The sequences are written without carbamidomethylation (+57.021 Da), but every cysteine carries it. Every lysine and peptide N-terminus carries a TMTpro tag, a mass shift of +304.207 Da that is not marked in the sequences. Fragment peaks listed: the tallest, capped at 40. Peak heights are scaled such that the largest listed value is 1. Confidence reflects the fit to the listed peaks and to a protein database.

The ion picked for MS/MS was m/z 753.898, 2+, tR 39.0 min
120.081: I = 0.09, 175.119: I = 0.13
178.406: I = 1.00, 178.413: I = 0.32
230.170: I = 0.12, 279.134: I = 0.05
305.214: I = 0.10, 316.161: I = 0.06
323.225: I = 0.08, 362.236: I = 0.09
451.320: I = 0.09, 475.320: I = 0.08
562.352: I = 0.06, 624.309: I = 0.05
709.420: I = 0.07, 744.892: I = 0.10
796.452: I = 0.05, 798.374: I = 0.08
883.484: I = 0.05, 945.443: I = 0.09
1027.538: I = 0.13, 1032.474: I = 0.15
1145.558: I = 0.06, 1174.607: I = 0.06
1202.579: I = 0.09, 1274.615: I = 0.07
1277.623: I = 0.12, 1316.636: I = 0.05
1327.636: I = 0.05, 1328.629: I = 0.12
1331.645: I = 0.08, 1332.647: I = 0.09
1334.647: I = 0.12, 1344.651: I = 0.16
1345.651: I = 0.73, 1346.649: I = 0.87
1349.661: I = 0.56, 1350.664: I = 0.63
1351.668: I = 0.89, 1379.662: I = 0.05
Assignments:
ion	m/z
y1+	175.119
y6+	624.309
y8+	798.374
y9+	945.443
y10+	1032.474
y11+	1145.558
b1+	362.236
b2+	475.320
b3+	562.352
b4+	709.420
b5+	796.452
b6+	883.484
b8+	1027.538
b9+	1174.607
y3-NH3+	316.161
parent-H2O++	744.892
immonium F	120.081
whole tag	305.214
Suggested sequence: GLSFSSSGFTGR
Probability correct: 99%
Mods: only the fixed ones; Intensity explained: 19%; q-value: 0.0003; Measured neutral mass: 1505.781 Da; Order taken from the database: S7-G8, T10-G11

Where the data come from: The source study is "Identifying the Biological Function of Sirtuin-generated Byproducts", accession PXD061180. The sample comes from Homo sapiens. Sample details: strain: HCT116; material: cell lysate; extract: soluble fraction after 48-58 °C heat gradient; multiplexed treatments: water control, O-acetyl-ADP-ribose, ADP-ribose, nicotinamide, NAD, AMP (1 mM each). Proteolytic enzyme: trypsin. Instrument: Orbitrap Fusion Lumos (fragmentation by HCD).